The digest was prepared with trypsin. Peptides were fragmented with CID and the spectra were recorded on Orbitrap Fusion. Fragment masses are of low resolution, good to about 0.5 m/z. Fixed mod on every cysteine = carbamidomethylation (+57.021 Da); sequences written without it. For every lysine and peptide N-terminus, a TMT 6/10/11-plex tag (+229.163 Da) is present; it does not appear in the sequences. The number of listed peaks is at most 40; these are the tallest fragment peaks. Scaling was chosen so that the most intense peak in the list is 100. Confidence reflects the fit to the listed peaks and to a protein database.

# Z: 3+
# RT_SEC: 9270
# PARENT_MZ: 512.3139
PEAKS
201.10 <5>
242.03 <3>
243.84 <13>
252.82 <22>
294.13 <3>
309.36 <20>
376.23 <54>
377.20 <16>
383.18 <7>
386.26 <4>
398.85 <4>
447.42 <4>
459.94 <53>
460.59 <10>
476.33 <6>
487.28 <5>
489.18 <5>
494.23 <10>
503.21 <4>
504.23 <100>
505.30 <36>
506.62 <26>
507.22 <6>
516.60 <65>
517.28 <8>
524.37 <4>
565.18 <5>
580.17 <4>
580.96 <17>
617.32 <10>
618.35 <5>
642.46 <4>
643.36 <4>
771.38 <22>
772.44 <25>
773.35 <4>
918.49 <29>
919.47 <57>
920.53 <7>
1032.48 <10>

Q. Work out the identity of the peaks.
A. y1 = 376.23, y2 = 504.23, y2^2 = 252.82, y3 = 617.32, y3^2 = 309.36, y5^2 = 447.42, b4 = 642.46, b5 = 771.38, b5^2 = 386.26, b6 = 918.49, b6^2 = 459.94, b7^2 = 516.60, b8^2 = 580.17, y2-17 = 487.28, b7-18^2 = 507.22, precursor-18^3 = 506.62, y1 iso1 = 377.20, y2 iso1 = 505.30, y3 iso1 = 618.35

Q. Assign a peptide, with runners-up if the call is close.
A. {"LGLEEFLQK": 0.99}

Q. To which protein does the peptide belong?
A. Formin-like protein 3 (FMNL3, Q8IVF7), residues 350 to 358.